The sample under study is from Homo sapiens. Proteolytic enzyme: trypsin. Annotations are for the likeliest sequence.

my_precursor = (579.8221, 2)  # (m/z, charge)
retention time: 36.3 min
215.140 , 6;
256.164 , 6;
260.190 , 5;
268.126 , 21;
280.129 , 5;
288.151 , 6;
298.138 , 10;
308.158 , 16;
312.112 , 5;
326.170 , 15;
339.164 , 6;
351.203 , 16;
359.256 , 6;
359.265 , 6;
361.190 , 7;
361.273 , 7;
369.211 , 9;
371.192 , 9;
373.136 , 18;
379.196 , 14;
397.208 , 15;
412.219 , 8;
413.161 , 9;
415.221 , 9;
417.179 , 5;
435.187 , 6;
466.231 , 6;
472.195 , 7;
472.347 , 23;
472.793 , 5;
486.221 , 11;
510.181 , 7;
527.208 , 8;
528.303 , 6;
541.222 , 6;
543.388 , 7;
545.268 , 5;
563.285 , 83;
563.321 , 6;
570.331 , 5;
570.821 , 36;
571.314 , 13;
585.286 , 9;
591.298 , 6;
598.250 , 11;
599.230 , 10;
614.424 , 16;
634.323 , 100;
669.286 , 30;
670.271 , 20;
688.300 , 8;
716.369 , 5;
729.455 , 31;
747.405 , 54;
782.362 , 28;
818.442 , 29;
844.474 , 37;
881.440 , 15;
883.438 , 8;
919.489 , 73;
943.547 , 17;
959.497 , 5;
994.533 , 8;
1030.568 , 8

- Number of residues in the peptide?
  Length: 11 residues.

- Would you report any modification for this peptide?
  Modifications to report: none.

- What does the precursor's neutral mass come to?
  The m/z less the proton mass (1.00728), all multiplied by 2, is 1157.630 Da.

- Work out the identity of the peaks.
  y8 (844.474) | parent-18^2 (570.821) | y7 (729.455) | b7-18 (669.286) | b8-18 (782.362) | y4 (472.347) | b7-17 (670.271) | int. DDAA (373.136) | y9 (943.547) | y6 (614.424) | b9-18 (881.440) | parent-17^2 (571.314) | b6-18 (598.250) | b6-17 (599.230) | b3-17 (298.138) | int. DAAI (371.192) | b4-17 (413.161) | b5-18 (527.208) | b10-18 (994.533) | y10 (1030.568) | y5 (543.388) | int. AAI (256.164) | y3 (359.265)

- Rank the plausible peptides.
  QSVDDAAIVIK [0.99]

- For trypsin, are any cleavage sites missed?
  None present.

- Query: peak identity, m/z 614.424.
  m/z: 614.424 | Ion: y6 | Description: the last 6 residues (AAIVIK), charge 1+

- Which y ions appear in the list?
  y3, y4, y5, y6, y7, y8, y9 and y10.

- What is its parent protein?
  Interleukin enhancer-binding factor 3 (ILF3, Q12906), residues 148 to 158.